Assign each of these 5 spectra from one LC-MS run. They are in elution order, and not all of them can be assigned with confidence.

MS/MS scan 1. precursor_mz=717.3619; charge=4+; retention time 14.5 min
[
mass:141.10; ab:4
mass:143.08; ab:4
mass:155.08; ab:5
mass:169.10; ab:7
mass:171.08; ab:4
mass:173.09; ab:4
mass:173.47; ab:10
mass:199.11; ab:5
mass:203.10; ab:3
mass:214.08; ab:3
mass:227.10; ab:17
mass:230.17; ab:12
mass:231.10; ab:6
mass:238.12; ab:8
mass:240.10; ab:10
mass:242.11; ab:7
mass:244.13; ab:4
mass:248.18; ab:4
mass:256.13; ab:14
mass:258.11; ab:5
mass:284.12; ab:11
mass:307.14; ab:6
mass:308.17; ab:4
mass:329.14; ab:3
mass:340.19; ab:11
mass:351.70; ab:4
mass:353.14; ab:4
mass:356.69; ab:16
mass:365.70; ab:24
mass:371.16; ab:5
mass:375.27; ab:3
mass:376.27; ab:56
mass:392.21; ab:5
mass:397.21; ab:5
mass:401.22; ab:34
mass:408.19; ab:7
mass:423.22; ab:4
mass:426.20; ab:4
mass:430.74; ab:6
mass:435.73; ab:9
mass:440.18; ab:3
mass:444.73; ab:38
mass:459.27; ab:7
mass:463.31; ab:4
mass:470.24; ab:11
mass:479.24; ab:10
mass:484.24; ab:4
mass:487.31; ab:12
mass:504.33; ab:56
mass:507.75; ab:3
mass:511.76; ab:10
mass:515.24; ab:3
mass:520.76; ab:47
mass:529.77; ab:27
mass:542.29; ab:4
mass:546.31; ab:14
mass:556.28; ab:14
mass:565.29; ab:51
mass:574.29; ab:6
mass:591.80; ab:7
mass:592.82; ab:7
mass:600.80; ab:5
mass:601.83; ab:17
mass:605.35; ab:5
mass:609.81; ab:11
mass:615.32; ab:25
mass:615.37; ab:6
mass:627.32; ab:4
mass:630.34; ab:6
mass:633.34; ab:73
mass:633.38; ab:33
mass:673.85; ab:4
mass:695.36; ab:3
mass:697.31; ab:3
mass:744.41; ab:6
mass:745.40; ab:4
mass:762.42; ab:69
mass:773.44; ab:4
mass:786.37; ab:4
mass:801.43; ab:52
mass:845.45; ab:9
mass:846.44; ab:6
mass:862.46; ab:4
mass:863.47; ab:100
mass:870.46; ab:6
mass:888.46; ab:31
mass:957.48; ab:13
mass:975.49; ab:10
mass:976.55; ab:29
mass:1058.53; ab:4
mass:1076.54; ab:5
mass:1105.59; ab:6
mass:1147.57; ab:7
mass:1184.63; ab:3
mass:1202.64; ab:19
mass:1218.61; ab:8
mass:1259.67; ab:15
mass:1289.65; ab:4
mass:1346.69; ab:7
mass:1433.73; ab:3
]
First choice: [TMT6plex]-ASASSPASSTAAAGSSSGPELTEEQK[TMT6plex] - 99%
Fragment ions: 141.10 is internal PA-CO, 143.08 is internal AA, 155.08 is internal GP, 169.10 is internal PA, 173.09 is internal TA, 199.11 is internal PE-CO, 203.10 is internal TE-CO, 227.10 is internal PE, 230.17 is cleaved tag, 231.10 is internal TE, 238.12 is internal SPA-H2O, 240.10 is internal EQ-H2O, 242.11 is internal SGP, 244.13 is internal TAA, 256.13 is internal SPA, 258.11 is internal EQ, 284.12 is internal GPE, 329.14 is internal SSGP, 340.19 is internal PEL, 371.16 is internal SGPE, 376.27 is y1+, 397.21 is internal GPEL, 459.27 is b3+, 487.31 is y2-NH3+, 504.33 is y2+, 515.24 is internal PASSTA, 546.31 is b4+, 592.82 is y8-H2O++, 601.83 is y8++, 605.35 is a5+, 615.32 is b5-H2O+, 615.37 is y3-H2O+, 630.34 is y9++, 633.34 is b5+, 633.38 is y3+, 673.85 is y10++, 744.41 is y4-H2O+, 762.42 is y4+, 773.44 is a7+, 801.43 is b7+, 845.45 is y5-H2O+, 846.44 is y5-NH3+, 863.47 is y5+, 870.46 is b8-H2O+, 888.46 is b8+, 957.48 is b9-H2O+, 975.49 is b9+, 976.55 is y6+, 1058.53 is b10-H2O+, 1076.54 is b10+, 1105.59 is y7+, 1147.57 is b11+, 1184.63 is y8-H2O+, 1202.64 is y8+, 1218.61 is b12+, 1259.67 is y9+, 1289.65 is b13+

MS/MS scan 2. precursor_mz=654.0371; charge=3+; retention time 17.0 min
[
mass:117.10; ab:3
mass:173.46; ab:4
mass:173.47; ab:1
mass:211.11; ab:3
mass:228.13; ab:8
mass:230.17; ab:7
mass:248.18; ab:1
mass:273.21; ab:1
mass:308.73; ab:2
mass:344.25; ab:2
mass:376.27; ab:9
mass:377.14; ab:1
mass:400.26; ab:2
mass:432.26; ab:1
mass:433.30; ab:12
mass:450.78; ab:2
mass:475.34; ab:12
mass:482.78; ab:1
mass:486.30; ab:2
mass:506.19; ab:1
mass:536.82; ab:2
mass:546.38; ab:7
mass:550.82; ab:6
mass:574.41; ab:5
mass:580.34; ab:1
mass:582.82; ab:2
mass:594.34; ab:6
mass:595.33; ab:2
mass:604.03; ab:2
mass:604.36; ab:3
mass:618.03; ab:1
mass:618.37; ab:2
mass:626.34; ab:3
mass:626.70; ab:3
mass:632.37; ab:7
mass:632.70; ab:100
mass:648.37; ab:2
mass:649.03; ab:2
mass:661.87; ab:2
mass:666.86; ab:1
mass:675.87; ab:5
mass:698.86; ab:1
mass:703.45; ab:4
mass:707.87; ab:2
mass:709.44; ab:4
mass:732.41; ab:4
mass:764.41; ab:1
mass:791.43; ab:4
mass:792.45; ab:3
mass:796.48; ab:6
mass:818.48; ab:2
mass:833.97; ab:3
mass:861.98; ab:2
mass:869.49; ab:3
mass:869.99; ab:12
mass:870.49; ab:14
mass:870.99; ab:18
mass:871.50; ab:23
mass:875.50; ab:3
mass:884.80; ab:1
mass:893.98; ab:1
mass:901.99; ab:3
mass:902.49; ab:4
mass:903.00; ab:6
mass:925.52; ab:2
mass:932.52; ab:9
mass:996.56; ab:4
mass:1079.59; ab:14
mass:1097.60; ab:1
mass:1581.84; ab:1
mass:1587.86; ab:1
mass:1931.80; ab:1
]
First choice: [TMT6plex]-M[Oxidation]K[TMT6plex]ETAESYLGK[TMT6plex] - 99%
Fragment ions: 230.17 is cleaved tag, 376.27 is y1+, 432.26 is b3++, 433.30 is y2+, 482.78 is b4++, 546.38 is y3+, 582.82 is b6++, 626.34 is b7++, 632.70 is parent-CH4SO+++, 698.86 is b8-H2O++, 707.87 is b8++, 709.44 is y4+, 764.41 is b9++, 792.45 is y10++, 796.48 is y5+, 925.52 is y6+, 996.56 is y7+, 1079.59 is y8-H2O+, 1097.60 is y8+

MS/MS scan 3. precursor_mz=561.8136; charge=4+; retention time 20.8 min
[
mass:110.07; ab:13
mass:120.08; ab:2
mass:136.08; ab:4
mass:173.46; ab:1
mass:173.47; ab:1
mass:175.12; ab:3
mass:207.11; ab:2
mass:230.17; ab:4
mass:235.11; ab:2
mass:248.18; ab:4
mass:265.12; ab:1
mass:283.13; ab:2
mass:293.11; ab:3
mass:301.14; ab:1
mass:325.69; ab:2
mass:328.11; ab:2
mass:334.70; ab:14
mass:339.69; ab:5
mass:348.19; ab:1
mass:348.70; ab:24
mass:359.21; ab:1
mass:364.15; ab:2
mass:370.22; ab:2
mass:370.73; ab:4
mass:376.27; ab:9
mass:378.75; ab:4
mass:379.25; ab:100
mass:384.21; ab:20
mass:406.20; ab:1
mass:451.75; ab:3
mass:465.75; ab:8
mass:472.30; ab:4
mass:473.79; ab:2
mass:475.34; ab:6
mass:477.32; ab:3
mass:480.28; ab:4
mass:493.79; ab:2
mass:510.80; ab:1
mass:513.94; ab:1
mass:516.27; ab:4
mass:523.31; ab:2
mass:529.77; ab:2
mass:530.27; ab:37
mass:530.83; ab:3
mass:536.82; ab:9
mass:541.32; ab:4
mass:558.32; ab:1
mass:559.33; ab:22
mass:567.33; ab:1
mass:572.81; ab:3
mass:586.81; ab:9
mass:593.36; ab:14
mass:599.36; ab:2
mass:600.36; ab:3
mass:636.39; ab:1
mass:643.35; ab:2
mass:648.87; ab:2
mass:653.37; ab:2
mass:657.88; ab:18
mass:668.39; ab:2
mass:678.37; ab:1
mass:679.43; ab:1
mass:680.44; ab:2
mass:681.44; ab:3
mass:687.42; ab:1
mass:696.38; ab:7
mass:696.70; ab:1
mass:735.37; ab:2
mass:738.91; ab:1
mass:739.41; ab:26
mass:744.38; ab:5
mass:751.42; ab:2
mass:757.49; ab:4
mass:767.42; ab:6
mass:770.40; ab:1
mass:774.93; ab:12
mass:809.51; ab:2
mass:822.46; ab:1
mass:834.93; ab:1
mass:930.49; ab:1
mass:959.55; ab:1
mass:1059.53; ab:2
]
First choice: [TMT6plex]-ELSHAYEILSDPQK[TMT6plex]R - 99%
Fragment ions: 110.07 is H immonium, 136.08 is Y immonium, 175.12 is y1+, 207.11 is internal AY-CO, 230.17 is cleaved tag, 235.11 is internal AY, 265.12 is internal YE-CO, 293.11 is internal YE, 339.69 is b4-H2O++, 348.70 is b4++, 359.21 is b1+, 364.15 is internal AYE, 370.73 is y4-NH3++, 379.25 is y4++, 384.21 is b5++, 406.20 is internal YEI, 465.75 is b6++, 472.30 is b2+, 480.28 is y6++, 530.27 is b7++, 536.82 is y7++, 541.32 is b3-H2O+, 559.33 is b3+, 586.81 is b8++, 593.36 is y8++, 643.35 is b9++, 648.87 is y9-H2O++, 657.88 is y9++, 668.39 is a4+, 678.37 is b4-H2O+, 696.38 is b4+, 735.37 is b11-H2O++, 739.41 is y10++, 744.38 is b11++, 757.49 is y4+, 767.42 is b5+, 774.93 is y11++, 930.49 is b6+, 959.55 is y6+, 1059.53 is b7+

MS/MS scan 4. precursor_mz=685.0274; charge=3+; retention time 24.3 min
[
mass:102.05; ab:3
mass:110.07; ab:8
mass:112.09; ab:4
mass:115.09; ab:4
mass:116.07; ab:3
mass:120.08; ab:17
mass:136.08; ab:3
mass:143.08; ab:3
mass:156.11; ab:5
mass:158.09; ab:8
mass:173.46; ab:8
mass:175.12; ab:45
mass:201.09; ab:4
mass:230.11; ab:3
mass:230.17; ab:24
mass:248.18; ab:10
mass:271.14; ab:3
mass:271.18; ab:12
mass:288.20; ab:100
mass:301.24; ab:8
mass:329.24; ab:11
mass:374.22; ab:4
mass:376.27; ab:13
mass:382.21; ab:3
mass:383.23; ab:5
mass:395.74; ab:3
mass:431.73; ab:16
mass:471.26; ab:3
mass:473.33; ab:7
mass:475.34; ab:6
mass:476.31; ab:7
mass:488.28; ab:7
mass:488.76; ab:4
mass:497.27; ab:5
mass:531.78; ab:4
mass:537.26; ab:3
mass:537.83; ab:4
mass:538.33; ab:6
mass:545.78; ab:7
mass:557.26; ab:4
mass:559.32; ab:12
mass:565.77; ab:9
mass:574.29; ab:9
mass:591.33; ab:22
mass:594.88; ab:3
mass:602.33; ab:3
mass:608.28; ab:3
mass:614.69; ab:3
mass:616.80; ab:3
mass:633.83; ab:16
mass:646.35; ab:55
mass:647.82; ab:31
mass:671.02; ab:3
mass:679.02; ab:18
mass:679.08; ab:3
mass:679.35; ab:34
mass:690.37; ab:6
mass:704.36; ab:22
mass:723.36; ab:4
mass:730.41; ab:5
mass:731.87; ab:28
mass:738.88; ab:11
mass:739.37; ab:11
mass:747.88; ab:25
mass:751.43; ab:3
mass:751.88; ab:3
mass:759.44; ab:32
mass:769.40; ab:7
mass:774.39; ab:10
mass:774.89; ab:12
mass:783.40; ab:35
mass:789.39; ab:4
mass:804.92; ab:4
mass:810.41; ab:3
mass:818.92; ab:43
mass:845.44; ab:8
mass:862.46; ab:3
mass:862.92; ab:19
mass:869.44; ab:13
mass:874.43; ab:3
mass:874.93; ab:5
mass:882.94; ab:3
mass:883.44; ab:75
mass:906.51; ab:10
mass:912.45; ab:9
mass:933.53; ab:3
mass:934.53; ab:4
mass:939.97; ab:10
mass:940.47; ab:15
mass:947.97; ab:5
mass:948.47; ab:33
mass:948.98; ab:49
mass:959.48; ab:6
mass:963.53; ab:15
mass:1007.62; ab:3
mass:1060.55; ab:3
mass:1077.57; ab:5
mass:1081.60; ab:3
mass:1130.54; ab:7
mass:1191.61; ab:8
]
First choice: [TMT6plex]-VFDRDNNGFISAAELR - 99%
Fragment ions: 102.05 is E immonium, 112.09 is R-NH3 immonium, 115.09 is internal AA-CO, 120.08 is F immonium, 143.08 is internal AA, 158.09 is y1-NH3+, 175.12 is y1+, 201.09 is internal AE, 230.11 is internal SAA, 230.17 is cleaved tag, 271.18 is y2-NH3+, 288.20 is y2+, 301.24 is a1+, 329.24 is b1+, 374.22 is b4++, 431.73 is b5++, 471.26 is y4-NH3+, 476.31 is b2+, 488.28 is y4+, 488.76 is b6++, 537.26 is b7-NH3++, 545.78 is b7++, 559.32 is y5+, 565.77 is b8-NH3++, 574.29 is b8++, 591.33 is b3+, 646.35 is y6+, 647.82 is b9++, 679.02 is parent-H2O+++, 679.35 is parent-NH3+++, 704.36 is b10++, 723.36 is y13-NH3++, 730.41 is b4-NH3+, 731.87 is y13++, 738.88 is b11-H2O++, 739.37 is b11-H2O++ M+1, 747.88 is b11++, 759.44 is y7+, 774.39 is b12-H2O++, 774.89 is b12-H2O++ M+1, 783.40 is b12++, 789.39 is y14++, 810.41 is b13-NH3++, 818.92 is b13++, 845.44 is b5-NH3+, 862.46 is b5+, 862.92 is y15++, 874.43 is b14-H2O++, 874.93 is b14-NH3++, 883.44 is b14++, 906.51 is y8+, 959.48 is b6-NH3+, 963.53 is y9+, 1060.55 is y10-NH3+, 1077.57 is y10+, 1130.54 is b8-NH3+, 1191.61 is y11+

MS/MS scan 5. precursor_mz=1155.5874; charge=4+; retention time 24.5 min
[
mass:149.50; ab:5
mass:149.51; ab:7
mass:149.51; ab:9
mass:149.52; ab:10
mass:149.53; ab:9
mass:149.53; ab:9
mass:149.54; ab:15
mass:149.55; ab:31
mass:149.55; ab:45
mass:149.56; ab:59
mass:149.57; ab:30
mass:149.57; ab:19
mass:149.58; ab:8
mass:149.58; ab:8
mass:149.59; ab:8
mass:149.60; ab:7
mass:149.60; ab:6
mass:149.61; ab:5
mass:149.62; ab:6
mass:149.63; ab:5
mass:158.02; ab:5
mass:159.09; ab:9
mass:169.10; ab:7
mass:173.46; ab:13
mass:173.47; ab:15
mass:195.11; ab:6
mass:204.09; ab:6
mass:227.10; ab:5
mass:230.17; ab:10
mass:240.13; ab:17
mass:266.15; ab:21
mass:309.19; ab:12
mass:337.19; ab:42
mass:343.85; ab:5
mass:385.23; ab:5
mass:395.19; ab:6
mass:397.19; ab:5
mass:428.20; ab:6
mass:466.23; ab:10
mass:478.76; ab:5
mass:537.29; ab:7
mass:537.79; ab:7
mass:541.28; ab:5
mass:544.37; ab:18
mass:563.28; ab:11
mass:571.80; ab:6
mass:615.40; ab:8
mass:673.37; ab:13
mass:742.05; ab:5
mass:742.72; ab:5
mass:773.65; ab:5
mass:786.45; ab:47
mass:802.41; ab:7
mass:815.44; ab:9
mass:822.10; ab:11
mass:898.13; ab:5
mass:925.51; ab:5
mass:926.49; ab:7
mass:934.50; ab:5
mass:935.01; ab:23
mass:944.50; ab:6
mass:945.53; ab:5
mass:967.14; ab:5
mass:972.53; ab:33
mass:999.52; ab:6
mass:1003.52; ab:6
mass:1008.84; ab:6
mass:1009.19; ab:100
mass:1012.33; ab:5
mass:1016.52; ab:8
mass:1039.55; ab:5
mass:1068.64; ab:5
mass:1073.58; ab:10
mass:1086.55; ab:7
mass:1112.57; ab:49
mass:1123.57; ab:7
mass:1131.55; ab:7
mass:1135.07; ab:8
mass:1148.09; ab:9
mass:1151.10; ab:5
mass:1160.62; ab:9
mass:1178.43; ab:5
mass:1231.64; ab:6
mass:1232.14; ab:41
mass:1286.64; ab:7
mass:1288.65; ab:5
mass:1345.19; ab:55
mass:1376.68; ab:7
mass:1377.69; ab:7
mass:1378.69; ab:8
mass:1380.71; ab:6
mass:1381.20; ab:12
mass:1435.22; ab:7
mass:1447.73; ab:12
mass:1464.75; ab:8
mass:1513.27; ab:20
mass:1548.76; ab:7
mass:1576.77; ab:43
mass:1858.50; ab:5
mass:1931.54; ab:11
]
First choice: [TMT6plex]-DNLTLWTSSEAEPPAAPEPAAPEEPK[TMT6plex]QEAAAEEQK[TMT6plex]AE - 60%
Fragment ions: 159.09 is W immonium, 230.17 is cleaved tag, 240.13 is internal PAA, 266.15 is internal PPA, 337.19 is internal PPAA, 395.19 is internal AEPP, 466.23 is internal PAAPE, 563.28 is internal PPAAPE, 673.37 is b4+, 786.45 is b5+, 815.44 is y5-H2O+, 935.01 is y13-H2O++, 972.53 is b6+, 999.52 is y14-H2O++, 1073.58 is b7+, 1086.55 is y8-H2O+, 1112.57 is y16-H2O++, 1148.09 is y17-H2O++, 1160.62 is b8+, 1232.14 is y19-H2O++, 1286.64 is y10-H2O+, 1345.19 is y21-H2O++, 1376.68 is b10+, 1377.69 is b10+ M+1, 1378.69 is b10+ M+2, 1380.71 is y22-H2O++, 1381.20 is y22-NH3++, 1447.73 is b11+, 1464.75 is y24-H2O++, 1513.27 is y25-H2O++, 1548.76 is a12+, 1576.77 is b12+

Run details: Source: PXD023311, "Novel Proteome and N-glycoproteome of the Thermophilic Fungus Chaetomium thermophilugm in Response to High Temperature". This sample is of Thermochaetoides thermophila origin. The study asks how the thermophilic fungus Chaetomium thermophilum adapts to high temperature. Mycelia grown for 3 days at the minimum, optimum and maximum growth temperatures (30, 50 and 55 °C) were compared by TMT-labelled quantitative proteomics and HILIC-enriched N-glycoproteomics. Conditions of this sample: strain: CGMCC 3.17990; material: mycelium; medium: CCM medium; time: 3 days growth; temperature: 30, 50 and 55 °C mixed in one TMT set; fraction: 4. The peptides come from proteins digested with trypsin. Instrument and fragmentation method: Q Exactive Plus, HCD.